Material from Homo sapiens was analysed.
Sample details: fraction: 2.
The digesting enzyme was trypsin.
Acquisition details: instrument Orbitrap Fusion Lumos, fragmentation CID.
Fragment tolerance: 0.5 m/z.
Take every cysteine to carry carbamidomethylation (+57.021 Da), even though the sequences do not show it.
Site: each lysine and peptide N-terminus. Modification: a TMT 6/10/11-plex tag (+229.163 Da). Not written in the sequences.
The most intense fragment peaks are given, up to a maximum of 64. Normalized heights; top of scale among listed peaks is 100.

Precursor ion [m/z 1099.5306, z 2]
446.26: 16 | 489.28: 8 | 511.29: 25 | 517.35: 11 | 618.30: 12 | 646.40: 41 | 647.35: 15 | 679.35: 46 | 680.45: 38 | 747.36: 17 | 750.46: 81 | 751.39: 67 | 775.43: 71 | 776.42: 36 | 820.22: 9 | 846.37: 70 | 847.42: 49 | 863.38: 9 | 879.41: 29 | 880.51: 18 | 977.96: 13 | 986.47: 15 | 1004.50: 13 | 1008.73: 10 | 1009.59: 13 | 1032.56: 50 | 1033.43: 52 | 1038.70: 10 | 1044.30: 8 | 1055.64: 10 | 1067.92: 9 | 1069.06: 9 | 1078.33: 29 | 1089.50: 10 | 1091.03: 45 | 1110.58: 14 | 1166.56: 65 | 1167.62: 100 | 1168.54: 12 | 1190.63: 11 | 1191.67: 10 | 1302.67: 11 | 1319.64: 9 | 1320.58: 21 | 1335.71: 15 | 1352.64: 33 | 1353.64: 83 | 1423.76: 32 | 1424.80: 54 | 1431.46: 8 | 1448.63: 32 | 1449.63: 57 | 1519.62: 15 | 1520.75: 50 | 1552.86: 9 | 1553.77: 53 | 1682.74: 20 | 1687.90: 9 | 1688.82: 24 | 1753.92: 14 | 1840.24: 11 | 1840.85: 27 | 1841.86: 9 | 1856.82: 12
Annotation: y5 = 511.29 | y7 = 679.35 | y8 = 750.46 | y9 = 879.41 | y12 = 1166.56 | y13 = 1352.64 | y14 = 1423.76 | y15 = 1552.86 | b2 = 446.26 | b3 = 517.35 | b4 = 646.40 | b5 = 775.43 | b6 = 846.37 | b7 = 1032.56 | b8 = 1089.50 | b9 = 1190.63 | b10 = 1319.64 | b11 = 1448.63 | b12 = 1519.62 | b14 = 1687.90 | y13-NH3 = 1335.71 | a3 = 489.28 | a4 = 618.30 | a5 = 747.36 | a7 = 1004.50 | b4 M+1 = 647.35 | b5 M+1 = 776.42 | b6 M+1 = 847.42 | y9 M+1 = 880.51 | b9 M+1 = 1191.67
Best candidate: ESAEEAWGTEEAPAPAPAR (confidence 0.99)
Modified residues: only the fixed ones
Elemental formula: C92[13C]4H145N24[15N]O34
Calculated monoisotopic mass: 2197.0490 Da
Precursor error: -1.1 ppm
Explained intensity: 48%
Bond coverage: 12 of 18
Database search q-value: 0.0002
Taxon: Homo sapiens
Order not shown by the fragments: E1-S2, P13-A14, P15-R19